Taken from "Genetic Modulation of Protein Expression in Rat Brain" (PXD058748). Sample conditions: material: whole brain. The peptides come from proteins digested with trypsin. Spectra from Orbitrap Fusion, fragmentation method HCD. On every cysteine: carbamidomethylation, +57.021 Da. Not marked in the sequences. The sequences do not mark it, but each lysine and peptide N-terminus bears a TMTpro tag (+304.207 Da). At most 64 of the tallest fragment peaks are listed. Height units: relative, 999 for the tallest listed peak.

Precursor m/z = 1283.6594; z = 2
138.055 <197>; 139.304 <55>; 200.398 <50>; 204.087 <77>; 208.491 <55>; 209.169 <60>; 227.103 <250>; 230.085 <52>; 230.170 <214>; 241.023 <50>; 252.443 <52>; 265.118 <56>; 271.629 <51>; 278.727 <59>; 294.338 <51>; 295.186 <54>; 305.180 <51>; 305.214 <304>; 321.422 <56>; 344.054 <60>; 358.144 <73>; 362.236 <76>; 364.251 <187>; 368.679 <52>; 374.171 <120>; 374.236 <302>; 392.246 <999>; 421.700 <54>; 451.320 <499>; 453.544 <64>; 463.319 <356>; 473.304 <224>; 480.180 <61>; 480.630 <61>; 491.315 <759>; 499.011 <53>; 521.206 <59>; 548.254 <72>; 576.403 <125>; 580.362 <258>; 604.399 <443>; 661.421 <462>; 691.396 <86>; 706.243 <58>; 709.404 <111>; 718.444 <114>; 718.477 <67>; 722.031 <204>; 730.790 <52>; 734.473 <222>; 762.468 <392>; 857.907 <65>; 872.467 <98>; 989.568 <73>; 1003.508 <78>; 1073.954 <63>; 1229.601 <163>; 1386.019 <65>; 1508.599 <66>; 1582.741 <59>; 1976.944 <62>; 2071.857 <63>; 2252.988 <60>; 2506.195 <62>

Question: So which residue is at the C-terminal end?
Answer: Lysine, written K.

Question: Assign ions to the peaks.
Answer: 451.32 -> y1 +K; 580.36 -> y2 +E; 709.40 -> y3 +E; 872.47 -> y4 +Y; 1003.51 -> y5 +M; 1229.60 -> y7 +PE; 392.25 -> b1 +S; 491.32 -> b2 +V; 604.40 -> b3 +I; 661.42 -> b4 +G; 762.47 -> b5 +T; 691.40 -> y3-H2O; 473.30 -> b2-H2O; 364.25 -> a1; 463.32 -> a2; 576.40 -> a3; 734.47 -> a5; 227.10 -> PE internal; 358.14 -> PEM internal; 374.17 -> PEF internal; 521.21 -> PEMY internal; 305.21 -> intact tag

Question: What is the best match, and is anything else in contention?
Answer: SVIGTPEFMAPEMYEEK
Confidence in the match: 0.99
Other possibilities: n/a

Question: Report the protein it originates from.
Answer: Serine/threonine-protein kinase WNK4 (Wnk4, Q7TPK6), residues 332 to 348; the same sequence is also encoded elsewhere (other genes: 3).

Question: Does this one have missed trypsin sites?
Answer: Missed cleavages: none.